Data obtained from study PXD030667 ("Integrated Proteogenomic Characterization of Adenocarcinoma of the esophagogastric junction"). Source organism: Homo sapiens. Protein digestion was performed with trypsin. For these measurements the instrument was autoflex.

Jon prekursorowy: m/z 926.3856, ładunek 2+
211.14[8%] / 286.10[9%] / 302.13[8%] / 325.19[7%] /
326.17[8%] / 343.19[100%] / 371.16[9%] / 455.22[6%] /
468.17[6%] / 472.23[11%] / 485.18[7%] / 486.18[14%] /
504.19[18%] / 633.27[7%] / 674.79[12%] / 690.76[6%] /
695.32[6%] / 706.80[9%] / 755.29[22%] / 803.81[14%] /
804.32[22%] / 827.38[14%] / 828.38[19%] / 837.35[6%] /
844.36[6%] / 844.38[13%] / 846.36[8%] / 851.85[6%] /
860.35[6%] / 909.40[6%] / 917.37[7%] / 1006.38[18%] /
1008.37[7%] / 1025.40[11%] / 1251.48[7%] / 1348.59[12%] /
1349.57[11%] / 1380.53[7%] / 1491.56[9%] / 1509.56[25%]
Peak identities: 343.19 [y3 +PLN], 472.23 [y4 +E], 827.38 [y7 +PEE], 1008.37 [y8 +T[+79.9663]], 1348.59 [y11 +PSR], 674.79 [y11^2], 302.13 [b3 +EAT], 504.19 [b5 +SD], 844.38 [b8 +PSR], 1025.40 [b9 +T[+79.9663]], 1251.48 [b11 +PE], 1380.53 [b12 +E], 690.76 [b12^2], 1509.56 [b13 +E], 755.29 [b13^2], 803.81 [b14^2 +P], 860.35 [b15^2 +L], 326.17 [y3-NH3], 455.22 [y4-NH3], 371.16 [b4-H2O], 486.18 [b5-H2O], 1491.56 [b13-H2O], 851.85 [b15-NH3^2], 917.37 [prec-H2O^2], 211.14 [int(PL)], 485.18 [int(PEEE)], 695.32 [int(PEEEPL)], 804.32 [b14^2 iso1]
Hits:
* EATSDPSRT[+79.9663]PEEEPLN - 0.70
* EATSDPS[+79.9663]RTPEEEPLN - 0.25
These differ only in where the modification sits.
Protein match: Tensin-1 (TNS1, Q9HBL0); Position in protein: 977-992; Observed mass: 1850.757 Da